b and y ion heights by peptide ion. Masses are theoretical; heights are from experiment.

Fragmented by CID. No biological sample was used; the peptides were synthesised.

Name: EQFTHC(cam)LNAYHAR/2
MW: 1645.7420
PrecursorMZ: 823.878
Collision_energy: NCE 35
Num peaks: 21
383.215 14 y_3
546.278 24 y_4
571.270 33 y_9++
617.315 19 y_5
621.793 24 y_10++
643.283 10 b_5
695.328 52 y_11++
731.358 43 y_6
759.357 19 y_12++
803.314 14 b_6
844.442 43 y_7
916.398 14 b_7
1004.473 100 y_8
1030.441 10 b_8
1101.478 14 b_9
1141.532 52 y_9
1242.580 24 y_10
1264.542 14 b_10
1389.648 10 y_11
1401.600 10 b_11
1472.638 10 b_12

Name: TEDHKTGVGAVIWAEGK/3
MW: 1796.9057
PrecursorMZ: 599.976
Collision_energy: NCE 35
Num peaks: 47
202.611 10 y_4++
204.134 14 y_2
231.098 11 b_2
242.095 1 b_4++
295.650 2 y_5++
306.143 2 b_5++
333.177 6 y_3
346.124 5 b_3
352.192 8 y_6++
356.667 4 b_6++
385.177 3 b_7++
401.727 3 y_7++
404.214 20 y_4
434.712 30 b_8++
437.245 3 y_8++
463.222 9 b_9++
483.183 8 b_4
498.741 44 b_10++
515.290 4 y_10++
543.801 3 y_11++
548.275 91 b_11++
590.293 97 y_5
594.325 28 y_12++
604.817 2 b_12++
611.278 5 b_5
658.372 14 y_13++
697.857 14 b_13++
703.377 100 y_6
712.326 6 b_6
726.902 30 y_14++
733.375 10 b_14++
769.348 7 b_7
784.415 56 y_15++
797.897 41 b_15++
802.446 38 y_7
826.407 9 b_16++
848.936 6 y_16++
868.416 11 b_8
873.483 9 y_8
925.437 4 b_9
930.504 32 y_9
996.474 8 b_10
1029.573 1 y_10
1086.594 4 y_11
1095.543 7 b_11
1187.642 4 y_12
1208.627 2 b_12

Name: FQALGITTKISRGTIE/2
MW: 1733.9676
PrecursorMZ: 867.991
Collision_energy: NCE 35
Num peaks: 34
276.134 11 b_2
347.171 16 b_3
419.214 1 y_4
460.255 3 b_4
502.790 2 y_9++
517.277 20 b_5
553.314 2 y_10++
575.315 8 y_5
580.837 1 b_11++
630.361 6 b_6
638.367 3 y_12++
658.888 10 b_12++
662.347 84 y_6
687.399 6 b_13++
694.909 16 y_13++
730.428 39 y_14++
731.409 7 b_7
737.922 23 b_14++
775.431 34 y_7
794.464 41 b_15++
832.456 19 b_8
903.526 16 y_8
960.551 7 b_9
1004.573 26 y_9
1073.635 100 b_10
1105.621 63 y_10
1160.667 3 b_11
1218.705 15 y_11
1275.727 40 y_12
1316.769 2 b_12
1373.790 4 b_13
1388.811 10 y_13
1459.848 14 y_14
1474.838 5 b_14

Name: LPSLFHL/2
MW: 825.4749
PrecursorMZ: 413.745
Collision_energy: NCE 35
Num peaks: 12
132.102 1 y_1
211.144 19 b_2
269.161 2 y_2
298.176 2 b_3
308.676 2 y_5++
348.197 16 b_6++
357.203 100 y_6++
529.313 2 y_4
558.329 2 b_5
616.345 42 y_5
695.388 6 b_6
713.398 19 y_6

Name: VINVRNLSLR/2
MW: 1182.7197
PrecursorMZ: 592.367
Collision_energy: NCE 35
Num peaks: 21
175.119 25 y_1
213.160 16 b_2
288.203 9 y_2
327.203 25 b_3
375.235 20 y_3
379.735 2 y_6++
426.271 9 b_4
429.269 20 y_7++
448.769 5 b_8++
486.291 18 y_8++
488.319 23 y_4
505.311 2 b_9++
542.833 9 y_9++
582.372 39 b_5
602.362 50 y_5
696.415 16 b_6
758.463 5 y_6
809.499 27 b_7
896.531 41 b_8
971.574 5 y_8
1009.615 100 b_9

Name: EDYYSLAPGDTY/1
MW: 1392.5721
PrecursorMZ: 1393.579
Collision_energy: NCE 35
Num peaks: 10
552.230 100 y_5
623.267 33 y_6
736.351 3 y_7
771.320 3 b_6
823.383 4 y_8
842.357 29 b_7
986.447 2 y_9
1111.458 4 b_10
1149.510 2 y_10
1212.505 15 b_11